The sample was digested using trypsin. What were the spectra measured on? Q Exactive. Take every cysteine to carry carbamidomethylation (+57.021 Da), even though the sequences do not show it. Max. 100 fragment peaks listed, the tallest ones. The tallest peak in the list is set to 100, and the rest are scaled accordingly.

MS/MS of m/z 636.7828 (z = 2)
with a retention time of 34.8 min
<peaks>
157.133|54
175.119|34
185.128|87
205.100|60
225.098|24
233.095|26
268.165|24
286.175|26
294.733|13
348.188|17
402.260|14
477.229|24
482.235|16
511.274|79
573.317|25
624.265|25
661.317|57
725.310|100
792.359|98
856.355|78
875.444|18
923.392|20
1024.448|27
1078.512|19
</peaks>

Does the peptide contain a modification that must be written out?
Yes. Modification list: oxidation on M7.

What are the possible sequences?
IATMMTM[Oxidation]ENSK (very high, 99%)

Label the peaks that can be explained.
725.310 y6 | 792.359 y7-CH4SO | 185.128 b2 | 856.355 y7 | 205.100 int TM-CO | 661.317 y6-CH4SO | 157.133 a2 | 1024.448 y9-CH4SO | 233.095 int TM | 286.175 b3 | 624.265 y5 | 268.165 b3-H2O | 477.229 y4 | 923.392 y8-CH4SO | 348.188 y3